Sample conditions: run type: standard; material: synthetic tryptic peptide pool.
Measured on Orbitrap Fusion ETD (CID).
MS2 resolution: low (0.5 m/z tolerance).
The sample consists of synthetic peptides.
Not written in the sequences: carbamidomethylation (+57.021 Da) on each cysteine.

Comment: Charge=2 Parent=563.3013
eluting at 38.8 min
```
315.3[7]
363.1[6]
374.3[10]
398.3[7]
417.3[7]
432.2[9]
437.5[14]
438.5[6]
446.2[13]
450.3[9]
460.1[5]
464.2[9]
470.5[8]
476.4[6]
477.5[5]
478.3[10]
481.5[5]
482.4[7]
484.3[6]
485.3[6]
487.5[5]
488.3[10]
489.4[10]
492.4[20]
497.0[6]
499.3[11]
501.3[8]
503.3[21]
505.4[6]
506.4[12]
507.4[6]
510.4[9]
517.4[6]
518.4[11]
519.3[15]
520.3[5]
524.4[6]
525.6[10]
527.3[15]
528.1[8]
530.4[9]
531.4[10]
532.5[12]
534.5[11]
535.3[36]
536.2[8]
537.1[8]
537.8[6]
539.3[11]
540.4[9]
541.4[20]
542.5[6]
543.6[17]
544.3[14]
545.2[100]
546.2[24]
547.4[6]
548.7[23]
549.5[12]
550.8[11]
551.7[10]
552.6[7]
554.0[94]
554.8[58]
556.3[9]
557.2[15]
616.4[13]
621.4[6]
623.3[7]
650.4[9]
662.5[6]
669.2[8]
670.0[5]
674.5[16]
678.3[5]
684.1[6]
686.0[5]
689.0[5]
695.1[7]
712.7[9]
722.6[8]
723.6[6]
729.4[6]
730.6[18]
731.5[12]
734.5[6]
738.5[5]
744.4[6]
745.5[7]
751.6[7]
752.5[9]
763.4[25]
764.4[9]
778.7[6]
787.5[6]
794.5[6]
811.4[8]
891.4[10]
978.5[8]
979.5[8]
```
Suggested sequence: FSQFLENLK (99%)
Modifications: none; Formula: C53H80N12O15; Mass error: +1.3 ppm; Intensity explained: 20%; Cleavages seen: 7 of 8; Peptide ends: one end was not made by the enzyme; Order not fixed by the main ion series: N7-L8
Ions assigned: parent-H2O++ at 554.0; y6 at 763.4; y4 at 503.3; y5 at 616.4; y7 at 891.4; y3 at 374.3; y6 isotope at 764.4; b4 at 510.4; b6 at 752.5; b8 at 979.5; y8 at 978.5; b5 at 623.3; y6-H2O at 745.5; b3 at 363.1; y4-H2O at 485.3